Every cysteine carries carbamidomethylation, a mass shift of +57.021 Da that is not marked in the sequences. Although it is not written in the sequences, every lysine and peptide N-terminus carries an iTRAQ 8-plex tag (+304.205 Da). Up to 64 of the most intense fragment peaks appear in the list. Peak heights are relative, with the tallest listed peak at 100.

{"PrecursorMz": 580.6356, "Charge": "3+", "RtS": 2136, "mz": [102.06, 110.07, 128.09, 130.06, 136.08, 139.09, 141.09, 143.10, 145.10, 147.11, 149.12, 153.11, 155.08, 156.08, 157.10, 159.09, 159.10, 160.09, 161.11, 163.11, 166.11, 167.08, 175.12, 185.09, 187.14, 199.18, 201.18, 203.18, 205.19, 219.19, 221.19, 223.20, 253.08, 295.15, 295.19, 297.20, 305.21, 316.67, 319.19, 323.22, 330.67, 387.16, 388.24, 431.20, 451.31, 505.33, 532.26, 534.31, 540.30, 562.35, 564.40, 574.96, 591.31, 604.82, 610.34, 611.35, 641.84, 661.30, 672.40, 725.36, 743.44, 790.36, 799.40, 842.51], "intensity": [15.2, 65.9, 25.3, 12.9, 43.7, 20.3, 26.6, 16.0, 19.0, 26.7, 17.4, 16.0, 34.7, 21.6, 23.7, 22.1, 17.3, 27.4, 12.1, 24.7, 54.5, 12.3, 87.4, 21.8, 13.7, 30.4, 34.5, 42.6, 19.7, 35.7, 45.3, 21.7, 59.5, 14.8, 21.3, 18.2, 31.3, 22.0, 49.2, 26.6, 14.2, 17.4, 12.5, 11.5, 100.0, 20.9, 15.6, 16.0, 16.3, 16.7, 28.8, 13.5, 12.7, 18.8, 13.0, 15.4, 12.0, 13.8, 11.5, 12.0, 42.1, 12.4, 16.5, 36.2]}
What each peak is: y(1) +R 175.12; y(4) +YGH 532.26; y(5) +E 661.30; b(6)(2+) 540.30; b(7)(2+) +E 604.82; y(2)-NH3 295.15; y(6)-NH3(2+) 387.16; parent-NH3(3+) 574.96; immonium E 102.06; immonium H 110.07; immonium Y 136.08; immonium W 159.09
Match: RWGVFEEYGHR - tentative

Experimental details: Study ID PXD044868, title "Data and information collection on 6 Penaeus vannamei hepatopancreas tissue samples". organism=Penaeus vannamei. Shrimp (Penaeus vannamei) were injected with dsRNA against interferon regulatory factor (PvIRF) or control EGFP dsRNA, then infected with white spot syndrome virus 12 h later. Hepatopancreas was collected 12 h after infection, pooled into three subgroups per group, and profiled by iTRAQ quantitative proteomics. Conditions of this sample: material: hepatopancreas; treatment: white spot syndrome virus infection; time: 12 h post infection. Proteins were cut into peptides with trypsin. Instrument: Q Exactive HF.